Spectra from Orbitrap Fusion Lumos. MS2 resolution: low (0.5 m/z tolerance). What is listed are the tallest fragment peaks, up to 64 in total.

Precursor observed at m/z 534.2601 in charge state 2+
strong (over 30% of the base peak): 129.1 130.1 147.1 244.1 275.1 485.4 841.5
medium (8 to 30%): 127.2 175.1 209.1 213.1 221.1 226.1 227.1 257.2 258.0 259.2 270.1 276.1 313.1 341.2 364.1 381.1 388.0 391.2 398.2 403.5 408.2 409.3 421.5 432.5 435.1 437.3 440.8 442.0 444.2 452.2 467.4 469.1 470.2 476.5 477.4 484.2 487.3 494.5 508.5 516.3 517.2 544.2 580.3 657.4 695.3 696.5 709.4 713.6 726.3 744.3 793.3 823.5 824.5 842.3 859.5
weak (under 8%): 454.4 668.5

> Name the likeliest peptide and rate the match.
KDS(+79.97)LGPDKK, 99%

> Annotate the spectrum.
y1-H2O 129.1; y1 147.1; b2-H2O 226.1; b2 244.1; y2-H2O 257.2; y2 275.1; b3-H3PO4 313.1; y4-NH3 or y8(2+) 470.2; parent-H3PO4(2+) 485.4; y4 487.3; y5 544.2; b6-H3PO4 580.3; y6 657.4; b7-H3PO4 695.3; b7-H3PO4+i 696.5; y7-H3PO4 726.3; b7 793.3; y8-H3PO4 841.5; y8-H3PO4+i 842.3

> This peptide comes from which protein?
Anillin (Anln, Q8K298), residues 885 to 893.

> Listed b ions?
b2 and b7.